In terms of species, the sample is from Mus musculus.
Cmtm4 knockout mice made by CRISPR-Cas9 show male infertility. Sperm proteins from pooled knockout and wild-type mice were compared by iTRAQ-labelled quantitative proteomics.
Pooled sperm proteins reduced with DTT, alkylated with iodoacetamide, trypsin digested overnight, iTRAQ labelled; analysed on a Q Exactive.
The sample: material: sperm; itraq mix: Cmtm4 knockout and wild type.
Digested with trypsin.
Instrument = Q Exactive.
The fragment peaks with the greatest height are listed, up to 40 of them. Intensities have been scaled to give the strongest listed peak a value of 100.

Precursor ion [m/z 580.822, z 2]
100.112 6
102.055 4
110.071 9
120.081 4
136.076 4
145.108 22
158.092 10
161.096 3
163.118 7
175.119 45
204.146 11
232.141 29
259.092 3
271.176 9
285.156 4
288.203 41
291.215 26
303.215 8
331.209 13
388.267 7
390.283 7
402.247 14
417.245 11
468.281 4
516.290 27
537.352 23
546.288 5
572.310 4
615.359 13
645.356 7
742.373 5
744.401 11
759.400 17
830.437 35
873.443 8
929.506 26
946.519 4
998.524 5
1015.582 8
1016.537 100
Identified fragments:
y1 +R 175.119
y2 +L 288.203
y3 +E 417.245
y4 +E 546.288
y5 +V 645.356
y6 +N 759.400
y7 +A 830.437
y8 +V 929.506
b1 +[+144.1021]-S 232.141
b2 +V 331.209
b3 +A 402.247
b4 +N 516.290
b5 +V 615.359
b6 +E 744.401
b7 +E 873.443
y1-17 158.092
y2-17 271.176
y6-17 742.373
a1 204.146
a2 303.215
parent-17^2 572.310
internal-EE 259.092
internal-VAN 285.156
imm(E) 102.055
intact tag 145.108
First choice: [+144.1021]-SVANVEELR
Assignment confidence: near certain
Calculated monoisotopic mass: 1159.6319 Da
Explained intensity: 64%
Species: Mus musculus